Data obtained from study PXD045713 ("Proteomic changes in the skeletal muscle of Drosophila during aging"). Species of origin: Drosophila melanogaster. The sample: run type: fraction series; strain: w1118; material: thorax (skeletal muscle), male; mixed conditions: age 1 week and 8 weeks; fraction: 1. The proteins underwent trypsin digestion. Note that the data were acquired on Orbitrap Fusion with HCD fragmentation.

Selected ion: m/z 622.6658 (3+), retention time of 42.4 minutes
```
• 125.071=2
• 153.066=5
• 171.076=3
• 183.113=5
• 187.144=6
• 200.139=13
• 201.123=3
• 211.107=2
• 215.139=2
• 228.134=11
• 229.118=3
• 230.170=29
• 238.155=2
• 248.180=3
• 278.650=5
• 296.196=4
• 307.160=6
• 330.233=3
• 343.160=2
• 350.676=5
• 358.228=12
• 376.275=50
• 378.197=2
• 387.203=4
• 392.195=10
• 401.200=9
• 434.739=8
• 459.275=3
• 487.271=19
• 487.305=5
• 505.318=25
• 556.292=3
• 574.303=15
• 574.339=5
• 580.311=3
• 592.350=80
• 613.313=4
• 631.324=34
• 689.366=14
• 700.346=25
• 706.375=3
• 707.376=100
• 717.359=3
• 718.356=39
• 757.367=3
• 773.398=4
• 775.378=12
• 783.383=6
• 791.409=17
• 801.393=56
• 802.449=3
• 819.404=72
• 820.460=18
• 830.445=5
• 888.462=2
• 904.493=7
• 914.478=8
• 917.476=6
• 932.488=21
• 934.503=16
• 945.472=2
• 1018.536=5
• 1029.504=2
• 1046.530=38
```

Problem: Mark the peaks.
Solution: [(376.275, "y(1) +K(+229.16)"), (505.318, "y(2) +E"), (592.350, "y(3) +S"), (707.376, "y(4) +D"), (820.460, "y(5) +I"), (934.503, "y(6) +N"), (358.228, "b(1) +(+229.16)-Q"), (487.271, "b(2) +E"), (574.303, "b(3) +S"), (631.324, "b(4) +G"), (718.356, "b(5) +S"), (819.404, "b(6) +T"), (932.488, "b(7) +L"), (1046.530, "b(8) +N"), (487.305, "y(2)-H2O"), (574.339, "y(3)-H2O"), (689.366, "y(4)-H2O"), (802.449, "y(5)-H2O"), (917.476, "y(6)-NH3"), (556.292, "b(3)-H2O"), (613.313, "b(4)-H2O"), (700.346, "b(5)-H2O"), (801.393, "b(6)-H2O"), (914.478, "b(7)-H2O"), (1029.504, "b(8)-NH3"), (330.233, "a(1)"), (459.275, "a(2)"), (791.409, "a(6)"), (904.493, "a(7)"), (1018.536, "a(8)"), (187.144, "internal-TL-CO"), (200.139, "internal-LN-CO"), (201.123, "internal-ID-CO"), (215.139, "internal-TL"), (228.134, "internal-LN"), (229.118, "internal-ID"), (343.160, "internal-NID"), (230.170, "whole tag")]

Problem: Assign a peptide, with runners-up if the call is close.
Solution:
1. (+229.16)-QESGSTLNIDSEK(+229.16)	99%

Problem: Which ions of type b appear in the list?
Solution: b1, b2, b3, b4, b5, b6, b7 and b8.

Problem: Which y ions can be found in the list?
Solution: y1, y2, y3, y4, y5 and y6.

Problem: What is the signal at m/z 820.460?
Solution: m/z 820.460 is due to y(5), that is, the last 5 residues (IDSEK), charge 1+.

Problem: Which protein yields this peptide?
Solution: Protein lethal(2)essential for life (l(2)efl, P82147), residues 66 to 78.